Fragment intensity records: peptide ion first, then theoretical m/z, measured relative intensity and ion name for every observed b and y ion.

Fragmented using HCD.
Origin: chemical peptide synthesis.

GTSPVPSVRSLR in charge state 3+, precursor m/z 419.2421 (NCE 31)
#1 159.076 : 5.0 (b2)
#2 175.119 : 7.0 (y1)
#3 359.222 : 2.0 (y6++)
#4 375.235 : 2.0 (y3)
#5 407.748 : 100.0 (y7++)
#6 457.283 : 25.0 (y8++)
#7 505.809 : 66.0 (y9++)
#8 549.325 : 37.0 (y10++)
#9 814.489 : 7.0 (y7)

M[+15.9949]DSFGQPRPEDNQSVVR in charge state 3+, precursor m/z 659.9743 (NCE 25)
#1 175.119 : 3.0 (y1)
#2 263.070 : 35.0 (b2)
#3 350.102 : 12.0 (b3)
#4 460.288 : 2.0 (y4)
#5 468.206 : 2.0 (b8++)
#6 497.170 : 3.0 (b4)
#7 522.259 : 3.0 (y9++)
#8 600.310 : 3.0 (y10++)
#9 648.836 : 100.0 (y11++)
#10 682.250 : 6.0 (b6)
#11 702.389 : 4.0 (y6)
#12 712.866 : 9.0 (y12++)
#13 741.376 : 68.0 (y13++)
#14 814.911 : 48.0 (y14++)
#15 817.416 : 1.0 (y7)
#16 858.427 : 63.0 (y15++)
#17 915.940 : 17.0 (y16++)
#18 1043.512 : 3.0 (y9)

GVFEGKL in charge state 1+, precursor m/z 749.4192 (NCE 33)
#1 157.097 : 16.0 (b2)
#2 260.197 : 67.0 (y2)
#3 304.166 : 75.0 (b3)
#4 317.218 : 100.0 (y3)
#5 433.208 : 18.0 (b4)
#6 446.261 : 36.0 (y4)
#7 490.230 : 17.0 (b5)
#8 593.329 : 51.0 (y5)
#9 618.325 : 12.0 (b6)
#10 692.398 : 4.0 (y6)

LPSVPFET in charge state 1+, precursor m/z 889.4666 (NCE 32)
#1 211.144 : 16.0 (b2)
#2 249.108 : 9.0 (y2)
#3 298.176 : 35.0 (b3)
#4 396.177 : 10.0 (y3)
#5 397.245 : 20.0 (b4)
#6 493.229 : 100.0 (y4)
#7 494.297 : 2.0 (b5)
#8 592.298 : 6.0 (y5)
#9 641.366 : 3.0 (b6)
#10 776.383 : 7.0 (y7)

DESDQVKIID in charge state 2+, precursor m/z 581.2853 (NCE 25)
#1 134.045 : 20.0 (y1)
#2 245.077 : 33.0 (b2)
#3 247.129 : 25.0 (y2)
#4 332.109 : 5.0 (b3)
#5 360.213 : 2.0 (y3)
#6 401.682 : 3.0 (b7++)
#7 447.136 : 4.0 (b4)
#8 458.225 : 17.0 (b8++)
#9 459.251 : 4.0 (y8++)
#10 488.308 : 16.0 (y4)
#11 514.767 : 16.0 (b9++)
#12 575.194 : 3.0 (b5)
#13 587.376 : 11.0 (y5)
#14 674.263 : 14.0 (b6)
#15 715.435 : 7.0 (y6)
#16 802.358 : 16.0 (b7)
#17 830.462 : 9.0 (y7)
#18 915.442 : 100.0 (b8)
#19 917.494 : 37.0 (y8)
#20 1028.526 : 12.0 (b9)

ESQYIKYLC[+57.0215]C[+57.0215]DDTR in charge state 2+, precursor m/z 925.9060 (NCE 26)
#1 175.119 : 5.0 (y1)
#2 276.167 : 98.0 (y2)
#3 345.140 : 29.0 (b3)
#4 391.194 : 18.0 (y3)
#5 506.221 : 3.0 (y4)
#6 508.204 : 51.0 (b4)
#7 593.284 : 11.0 (b9++)
#8 615.766 : 17.0 (y9++)
#9 621.288 : 33.0 (b5)
#10 666.251 : 11.0 (y5)
#11 672.308 : 6.0 (y10++)
#12 749.383 : 5.0 (b6)
#13 753.839 : 19.0 (y11++)
#14 817.869 : 19.0 (y12++)
#15 826.282 : 40.0 (y6)
#16 861.385 : 23.0 (y13++)
#17 912.446 : 32.0 (b7)
#18 939.366 : 59.0 (y7)
#19 1025.530 : 16.0 (b8)
#20 1102.429 : 100.0 (y8)
#21 1185.561 : 2.0 (b9)
#22 1230.524 : 72.0 (y9)
#23 1343.608 : 21.0 (y10)
#24 1460.618 : 6.0 (b11)
#25 1506.672 : 4.0 (y11)
#26 1575.645 : 21.0 (b12)

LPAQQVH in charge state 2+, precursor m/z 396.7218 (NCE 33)
#1 156.077 : 73.0 (y1)
#2 211.144 : 7.0 (b2)
#3 255.145 : 19.0 (y2)
#4 340.180 : 100.0 (y6++)
#5 383.204 : 10.0 (y3)
#6 511.262 : 21.0 (y4)
#7 582.299 : 73.0 (y5)
#8 679.352 : 18.0 (y6)

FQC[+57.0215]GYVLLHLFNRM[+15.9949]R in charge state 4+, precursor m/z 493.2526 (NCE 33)
#1 175.119 : 8.5 (y1)
#2 276.134 : 42.6 (b2)
#3 322.154 : 1.1 (y2)
#4 330.508 : 12.8 (y7+++)
#5 368.203 : 5.3 (y8+++)
#6 370.187 : 5.3 (y5++)
#7 405.897 : 9.6 (y9+++)
#8 426.729 : 18.1 (y6++)
#9 436.165 : 5.3 (b3)
#10 438.920 : 7.4 (y10+++)
#11 478.255 : 1.1 (y3)
#12 495.259 : 57.5 (y7++)
#13 512.282 : 7.4 (y12+++)
#14 551.801 : 70.2 (y8++)
#15 565.625 : 8.5 (y13+++)
#16 608.343 : 100.0 (y9++)
#17 656.250 : 6.4 (b5)
#18 657.877 : 64.9 (y10++)
#19 739.408 : 21.3 (y11++)
#20 755.318 : 3.2 (b6)
#21 767.919 : 29.8 (y12++)
#22 847.935 : 2.1 (y13++)

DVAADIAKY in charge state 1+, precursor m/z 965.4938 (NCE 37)
#1 215.103 : 100.0 (b2)
#2 286.140 : 87.0 (b3)
#3 310.176 : 28.0 (y2)
#4 357.177 : 31.0 (b4)
#5 381.213 : 11.0 (y3)
#6 472.204 : 44.0 (b5)
#7 494.297 : 3.0 (y4)
#8 585.288 : 5.0 (b6)

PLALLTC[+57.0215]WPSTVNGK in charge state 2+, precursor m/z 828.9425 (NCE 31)
#1 147.113 : 17.0 (y1)
#2 204.134 : 12.0 (y2)
#3 211.144 : 45.0 (b2)
#4 282.181 : 100.0 (b3)
#5 318.177 : 23.0 (y3)
#6 395.265 : 56.0 (b4)
#7 417.246 : 9.0 (y4)
#8 508.349 : 15.0 (b5)
#9 518.293 : 5.0 (y5)
#10 605.325 : 3.0 (y6)
#11 609.397 : 3.0 (b6)
#12 702.378 : 79.0 (y7)
#13 769.428 : 3.0 (b7)
#14 888.457 : 32.0 (y8)
#15 955.507 : 3.0 (b8)
#16 1048.488 : 23.0 (y9)
#17 1149.536 : 41.0 (y10)
#18 1240.639 : 13.0 (b11)
#19 1262.620 : 30.0 (y11)
#20 1375.704 : 15.0 (y12)
#21 1446.741 : 9.0 (y13)